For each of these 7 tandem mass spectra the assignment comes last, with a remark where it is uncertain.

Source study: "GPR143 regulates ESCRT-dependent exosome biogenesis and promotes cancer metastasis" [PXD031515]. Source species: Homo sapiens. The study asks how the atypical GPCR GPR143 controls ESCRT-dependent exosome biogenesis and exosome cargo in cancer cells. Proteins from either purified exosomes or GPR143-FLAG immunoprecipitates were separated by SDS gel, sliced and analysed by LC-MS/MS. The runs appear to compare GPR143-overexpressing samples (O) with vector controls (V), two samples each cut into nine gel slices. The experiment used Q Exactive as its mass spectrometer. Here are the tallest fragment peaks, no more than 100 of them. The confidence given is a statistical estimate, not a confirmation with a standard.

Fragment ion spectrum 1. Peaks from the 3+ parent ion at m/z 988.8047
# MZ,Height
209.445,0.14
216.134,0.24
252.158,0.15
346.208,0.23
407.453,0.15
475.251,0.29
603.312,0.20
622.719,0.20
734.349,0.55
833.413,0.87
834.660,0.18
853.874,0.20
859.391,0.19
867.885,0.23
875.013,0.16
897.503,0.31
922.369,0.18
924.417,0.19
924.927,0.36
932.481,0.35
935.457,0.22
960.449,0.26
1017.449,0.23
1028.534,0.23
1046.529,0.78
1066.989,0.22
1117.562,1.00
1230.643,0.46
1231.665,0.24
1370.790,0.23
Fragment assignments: no ion series assigned
Suggested sequence: unassigned

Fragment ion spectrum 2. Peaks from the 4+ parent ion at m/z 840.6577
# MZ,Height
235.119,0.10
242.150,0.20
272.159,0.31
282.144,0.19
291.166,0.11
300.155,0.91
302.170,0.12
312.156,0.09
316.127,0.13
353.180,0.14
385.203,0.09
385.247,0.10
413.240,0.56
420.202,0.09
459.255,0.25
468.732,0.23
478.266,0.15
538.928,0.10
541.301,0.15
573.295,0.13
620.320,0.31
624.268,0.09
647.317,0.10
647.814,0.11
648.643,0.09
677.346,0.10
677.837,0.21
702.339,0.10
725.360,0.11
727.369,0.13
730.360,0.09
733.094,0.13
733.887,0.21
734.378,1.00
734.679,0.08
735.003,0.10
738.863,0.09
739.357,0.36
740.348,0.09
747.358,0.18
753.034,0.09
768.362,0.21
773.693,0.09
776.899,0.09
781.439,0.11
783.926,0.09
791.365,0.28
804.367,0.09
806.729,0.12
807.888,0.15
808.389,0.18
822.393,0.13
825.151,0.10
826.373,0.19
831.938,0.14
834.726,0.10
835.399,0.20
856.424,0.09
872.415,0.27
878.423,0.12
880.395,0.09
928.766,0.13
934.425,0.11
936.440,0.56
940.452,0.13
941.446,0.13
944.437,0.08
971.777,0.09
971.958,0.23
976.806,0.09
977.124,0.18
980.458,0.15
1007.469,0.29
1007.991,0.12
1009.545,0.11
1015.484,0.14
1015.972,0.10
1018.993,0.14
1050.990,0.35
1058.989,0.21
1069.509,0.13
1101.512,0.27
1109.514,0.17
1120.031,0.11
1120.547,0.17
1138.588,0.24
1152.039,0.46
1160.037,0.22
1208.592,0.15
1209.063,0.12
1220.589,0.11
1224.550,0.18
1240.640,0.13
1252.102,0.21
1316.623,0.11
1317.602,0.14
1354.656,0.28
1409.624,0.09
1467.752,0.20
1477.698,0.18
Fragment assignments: no ion series assigned
Suggested sequence: unidentified

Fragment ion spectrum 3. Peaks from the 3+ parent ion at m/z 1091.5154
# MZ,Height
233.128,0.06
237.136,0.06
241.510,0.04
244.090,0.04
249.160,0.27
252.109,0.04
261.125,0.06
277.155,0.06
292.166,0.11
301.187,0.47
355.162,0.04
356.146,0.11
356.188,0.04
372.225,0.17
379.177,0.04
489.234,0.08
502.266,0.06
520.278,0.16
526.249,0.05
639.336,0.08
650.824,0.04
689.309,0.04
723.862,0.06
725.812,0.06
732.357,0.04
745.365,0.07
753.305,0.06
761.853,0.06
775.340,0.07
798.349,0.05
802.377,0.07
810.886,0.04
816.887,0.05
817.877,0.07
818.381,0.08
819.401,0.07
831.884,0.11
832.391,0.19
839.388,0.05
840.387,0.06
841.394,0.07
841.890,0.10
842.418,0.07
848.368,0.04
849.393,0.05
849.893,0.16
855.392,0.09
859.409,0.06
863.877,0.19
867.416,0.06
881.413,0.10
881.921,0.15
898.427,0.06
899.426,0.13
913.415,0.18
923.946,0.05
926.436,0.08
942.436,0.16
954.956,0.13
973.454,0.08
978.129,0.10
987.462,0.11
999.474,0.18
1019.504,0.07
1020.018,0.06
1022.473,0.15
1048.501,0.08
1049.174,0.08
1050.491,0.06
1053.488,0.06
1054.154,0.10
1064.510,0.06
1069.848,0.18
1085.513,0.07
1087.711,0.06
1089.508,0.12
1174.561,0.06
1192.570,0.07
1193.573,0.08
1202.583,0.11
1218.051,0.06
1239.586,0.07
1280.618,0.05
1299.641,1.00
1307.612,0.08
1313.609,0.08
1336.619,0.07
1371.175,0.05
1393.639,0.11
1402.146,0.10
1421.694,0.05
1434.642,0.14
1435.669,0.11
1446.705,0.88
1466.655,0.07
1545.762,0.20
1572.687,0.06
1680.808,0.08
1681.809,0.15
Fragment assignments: y4 (526.249), y5 (639.336), y7 (855.392), y8 (942.436), y9 (1089.508), y10 (1202.583), y11 (1299.641), y12 (1446.705), y12++ (723.862), y13 (1545.762), y17++ (1019.504), y19++ (1174.561), y25+++ (1053.488), b2 (277.155), b4 (520.278), b13++ (863.877), b14++ (913.415), b23++ (1402.146), b4-H2O (502.266), b12-NH3 (1572.687), b23-NH3++ (1393.639), a2 (249.160), p-CH4SO+++ (1069.848), p-NH3+++ (1085.513), LQN internal (356.188), y17++ isotope (1020.018)
Suggested sequence: IYKDQM[Oxidation]EYM[Oxidation]LQNHVFPLFSSELGYMR with an M+1 precursor
Reliability: confident
Molecular formula: C148H219N35O43S3
Source protein: Importin-7 (IPO7, O95373)

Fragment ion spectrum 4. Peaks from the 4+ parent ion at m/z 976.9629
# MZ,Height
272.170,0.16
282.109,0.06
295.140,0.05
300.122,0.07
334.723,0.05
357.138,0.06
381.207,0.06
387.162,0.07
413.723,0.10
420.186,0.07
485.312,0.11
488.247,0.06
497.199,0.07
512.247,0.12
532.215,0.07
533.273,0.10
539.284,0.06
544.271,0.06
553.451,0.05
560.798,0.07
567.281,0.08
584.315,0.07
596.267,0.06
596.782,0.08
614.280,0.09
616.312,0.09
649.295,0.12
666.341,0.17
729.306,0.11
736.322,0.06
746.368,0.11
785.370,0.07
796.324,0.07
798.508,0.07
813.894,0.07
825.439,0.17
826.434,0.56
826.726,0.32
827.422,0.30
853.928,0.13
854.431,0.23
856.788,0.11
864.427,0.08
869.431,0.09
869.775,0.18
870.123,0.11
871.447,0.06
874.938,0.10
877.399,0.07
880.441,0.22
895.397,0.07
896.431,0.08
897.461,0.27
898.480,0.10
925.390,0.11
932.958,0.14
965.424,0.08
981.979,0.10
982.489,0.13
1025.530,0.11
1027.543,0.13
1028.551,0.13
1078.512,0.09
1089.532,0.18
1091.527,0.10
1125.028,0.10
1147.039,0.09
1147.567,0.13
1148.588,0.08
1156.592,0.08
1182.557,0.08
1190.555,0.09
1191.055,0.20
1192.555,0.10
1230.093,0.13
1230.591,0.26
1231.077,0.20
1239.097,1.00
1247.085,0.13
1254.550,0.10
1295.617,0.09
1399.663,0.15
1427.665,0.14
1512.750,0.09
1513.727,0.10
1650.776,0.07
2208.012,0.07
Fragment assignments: y2 (272.170), y4 (488.247), y5 (616.312), y7 (826.434), y7++ (413.723), y8 (897.461), y9 (1025.530), y12 (1399.663), y13 (1512.750), y15++ (874.938), y17++ (981.979), y20++ (1089.532), y21++ (1147.039), y22++ (1190.555), y23++ (1239.097), y24++ (1295.617), b3 (300.122), b4 (387.162), b6 (649.295), b7 (796.324), b8 (895.397), b13 (1427.665), y8-NH3 (880.441), y23-H2O++ (1230.093), y23-NH3++ (1230.591), b5-H2O (532.215), b8-H2O (877.399), PSDG internal (357.138), GTFN internal (420.186), SYVM[Oxidation] internal (497.199), y8 isotope (898.480), y17++ isotope (982.489), y22++ isotope (1191.055), y23-NH3++ isotope (1231.077)
Suggested sequence: NANSYVM[Oxidation]VGTFNLPSDGSAVDVHINMEQAPIQSEPR with an M+1 precursor
Reliability: confident
Molecular formula: C166H259N47O58S2
Source protein: Large proline-rich protein BAG6 (BAG6, P46379)

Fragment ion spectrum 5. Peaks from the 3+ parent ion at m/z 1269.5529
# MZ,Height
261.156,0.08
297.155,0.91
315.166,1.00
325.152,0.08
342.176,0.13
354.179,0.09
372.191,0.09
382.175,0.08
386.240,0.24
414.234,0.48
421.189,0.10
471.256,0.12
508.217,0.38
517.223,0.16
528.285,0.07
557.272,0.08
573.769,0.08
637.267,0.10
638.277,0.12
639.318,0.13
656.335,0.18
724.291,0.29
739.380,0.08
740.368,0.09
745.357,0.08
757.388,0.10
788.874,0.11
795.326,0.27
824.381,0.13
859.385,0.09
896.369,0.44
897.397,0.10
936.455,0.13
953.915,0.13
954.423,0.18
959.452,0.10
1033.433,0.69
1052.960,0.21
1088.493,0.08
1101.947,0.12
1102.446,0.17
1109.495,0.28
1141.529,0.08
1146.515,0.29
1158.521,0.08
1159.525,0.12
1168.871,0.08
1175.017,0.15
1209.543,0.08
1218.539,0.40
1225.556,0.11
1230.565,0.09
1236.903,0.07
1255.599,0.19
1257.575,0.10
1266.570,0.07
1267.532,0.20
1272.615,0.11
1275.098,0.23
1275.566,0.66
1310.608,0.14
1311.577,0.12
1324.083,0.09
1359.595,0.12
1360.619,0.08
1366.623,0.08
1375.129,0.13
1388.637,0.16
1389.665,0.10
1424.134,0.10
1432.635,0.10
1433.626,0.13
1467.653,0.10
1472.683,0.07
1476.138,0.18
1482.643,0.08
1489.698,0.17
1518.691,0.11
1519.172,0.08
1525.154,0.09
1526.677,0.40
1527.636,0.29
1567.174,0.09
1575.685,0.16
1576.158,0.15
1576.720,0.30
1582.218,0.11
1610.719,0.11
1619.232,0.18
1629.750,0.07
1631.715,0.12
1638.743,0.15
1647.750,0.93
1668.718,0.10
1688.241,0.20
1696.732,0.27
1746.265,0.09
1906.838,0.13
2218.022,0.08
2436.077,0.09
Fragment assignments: y2 (261.156), y3 (421.189), y4 (508.217), y5 (637.267), y6 (724.291), y7 (795.326), y8 (896.369), y9 (1033.433), y9++ (517.223), y10 (1146.515), y10++ (573.769), y11 (1275.566), y11++ (638.277), y12 (1388.637), y13 (1489.698), y13++ (745.357), y14 (1576.720), y14++ (788.874), y15 (1647.750), y15++ (824.381), y18 (1906.838), y18++ (953.915), y20++ (1101.947), y21++ (1158.521), y23++ (1267.532), y24++ (1324.083), y26++ (1424.134), y28++ (1525.154), y29++ (1575.685), y32++ (1696.732), y33++ (1746.265), b3 (315.166), b4 (414.234), b5 (471.256), b6 (528.285), b7 (656.335), b8 (757.388), b10 (959.452), b11 (1088.493), b12 (1159.525), b13 (1272.615), b14 (1359.595), y11-H2O (1257.575), y15-H2O (1629.750), y20-H3PO4++ (1052.960), y21-H3PO4 (2218.022), y21-H3PO4++ (1109.495), y22-H3PO4++ (1175.017), y23-H3PO4 (2436.077), y23-H3PO4++ (1218.539), y24-H3PO4++ (1275.098), y25-H3PO4++ (1310.608), y26-H3PO4++ (1375.129), y27-H3PO4++ (1432.635), y28-H3PO4++ (1476.138), y29-H3PO4++ (1526.677), y29-NH3++ (1567.174), y31-H3PO4++ (1619.232), y32-NH3++ (1688.241), b3-H2O (297.155), b7-NH3 (639.318), b8-H2O (739.380), b8-NH3 (740.368), b12-H2O (1141.529), b13-NH3 (1255.599), b15-H2O (1472.683), b31-H2O++ (1576.158), a4 (386.240), QVGG internal (342.176), SQVG internal (372.191), y18++ isotope (954.423), y20++ isotope (1102.446), b14 isotope (1360.619)
Suggested sequence: VSQVGGQTSDEALSMLS[Phospho]EGSDASTIEIHTASESC[Carbamidomethyl]NK with an M+1 precursor
Reliability: confident
Molecular formula: C149H246N43O67PS2
Source protein: G-protein coupled receptor 143 (GPR143, P51810)

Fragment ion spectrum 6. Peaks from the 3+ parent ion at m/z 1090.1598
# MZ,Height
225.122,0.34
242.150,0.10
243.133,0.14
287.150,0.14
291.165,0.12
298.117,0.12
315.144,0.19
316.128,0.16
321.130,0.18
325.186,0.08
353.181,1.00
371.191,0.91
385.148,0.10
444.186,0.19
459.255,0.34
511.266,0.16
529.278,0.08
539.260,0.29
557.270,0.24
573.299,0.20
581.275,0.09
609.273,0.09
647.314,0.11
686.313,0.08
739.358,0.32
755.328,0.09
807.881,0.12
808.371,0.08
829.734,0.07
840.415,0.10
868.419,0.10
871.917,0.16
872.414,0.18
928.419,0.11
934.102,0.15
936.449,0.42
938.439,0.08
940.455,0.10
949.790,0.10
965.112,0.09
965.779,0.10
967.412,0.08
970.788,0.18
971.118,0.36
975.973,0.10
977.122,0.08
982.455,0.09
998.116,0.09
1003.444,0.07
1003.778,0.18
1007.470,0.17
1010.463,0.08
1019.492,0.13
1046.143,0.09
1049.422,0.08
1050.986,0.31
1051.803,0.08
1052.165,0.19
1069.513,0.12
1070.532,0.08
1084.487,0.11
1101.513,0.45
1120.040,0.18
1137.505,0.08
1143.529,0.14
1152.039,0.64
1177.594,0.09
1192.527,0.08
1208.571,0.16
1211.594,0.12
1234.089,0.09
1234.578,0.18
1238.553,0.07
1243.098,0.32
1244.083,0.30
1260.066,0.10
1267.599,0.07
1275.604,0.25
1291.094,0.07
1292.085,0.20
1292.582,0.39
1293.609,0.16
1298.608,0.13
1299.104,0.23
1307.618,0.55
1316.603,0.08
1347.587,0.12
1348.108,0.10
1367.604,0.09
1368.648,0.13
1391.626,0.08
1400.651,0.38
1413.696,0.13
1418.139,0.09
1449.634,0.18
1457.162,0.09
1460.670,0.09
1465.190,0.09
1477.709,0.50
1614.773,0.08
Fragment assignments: y3 (291.165), y5 (459.255), y6 (573.299), y6++ (287.150), y9 (936.449), y12 (1293.609), y12++ (647.314), y14 (1477.709), y14++ (739.358), y15 (1614.773), y15++ (807.881), y17++ (871.917), y20++ (1007.470), y21++ (1050.986), y22++ (1101.513), y23++ (1152.039), y24++ (1208.571), y25++ (1292.085), y27++ (1449.634), b2 (243.133), b3 (371.191), b4 (557.270), b5 (686.313), y10-CH4SO (1019.492), y12-H2O (1275.604), y14-CH4SO (1413.696), y14-NH3 (1460.670), y22-CH4SO++ (1069.513), y23-CH4SO++ (1120.040), y23-NH3++ (1143.529), y25-H3PO4++ (1243.098), y25-CH4SO++ (1260.066), y26-H3PO4++ (1307.618), y26-H2O++ (1347.587), y27-H3PO4++ (1400.651), b2-H2O (225.122), b3-H2O (353.181), b4-H2O (539.260), b6-H3PO4 (755.328), b7-H3PO4 (868.419), b8-H2O (1049.422), a4 (529.278), p-NH3+++ (1084.487), IQ internal (242.150), WE-H2O internal (298.117), QW internal (315.144), WE internal (316.128), QWE internal (444.186), y15++ isotope (808.371), y17++ isotope (872.414), y25++ isotope (1292.582), y26-H2O++ isotope (1348.108)
Suggested sequence: EIQWES[Phospho]LTTSAAEGAHPSPLM[Oxidation]PHENPASGK
Reliability: confident
Molecular formula: C137H211N38O51PS
Source protein: G-protein coupled receptor 143 (GPR143, P51810)

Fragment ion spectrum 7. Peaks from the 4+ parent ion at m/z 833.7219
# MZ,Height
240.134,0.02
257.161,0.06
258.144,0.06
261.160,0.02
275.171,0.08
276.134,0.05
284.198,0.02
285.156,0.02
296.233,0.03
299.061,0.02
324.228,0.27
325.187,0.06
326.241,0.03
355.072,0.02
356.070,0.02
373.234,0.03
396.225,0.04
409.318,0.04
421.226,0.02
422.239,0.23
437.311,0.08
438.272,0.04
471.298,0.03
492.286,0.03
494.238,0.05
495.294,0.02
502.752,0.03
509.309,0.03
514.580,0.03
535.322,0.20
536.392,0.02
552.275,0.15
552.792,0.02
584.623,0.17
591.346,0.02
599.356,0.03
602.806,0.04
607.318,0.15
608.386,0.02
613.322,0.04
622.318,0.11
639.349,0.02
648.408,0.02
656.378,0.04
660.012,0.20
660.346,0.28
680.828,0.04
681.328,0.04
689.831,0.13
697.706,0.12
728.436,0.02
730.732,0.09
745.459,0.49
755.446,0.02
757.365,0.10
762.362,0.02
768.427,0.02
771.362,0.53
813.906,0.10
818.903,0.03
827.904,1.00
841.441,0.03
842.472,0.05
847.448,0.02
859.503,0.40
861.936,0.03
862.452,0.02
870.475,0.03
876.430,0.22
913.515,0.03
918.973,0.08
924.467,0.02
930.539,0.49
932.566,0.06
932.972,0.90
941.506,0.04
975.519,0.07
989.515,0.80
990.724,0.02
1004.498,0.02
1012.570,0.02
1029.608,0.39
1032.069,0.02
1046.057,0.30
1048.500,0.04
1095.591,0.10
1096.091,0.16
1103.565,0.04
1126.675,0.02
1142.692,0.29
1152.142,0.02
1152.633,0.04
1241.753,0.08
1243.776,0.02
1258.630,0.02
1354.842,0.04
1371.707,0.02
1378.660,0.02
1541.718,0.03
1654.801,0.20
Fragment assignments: no ion series assigned
Suggested sequence: none found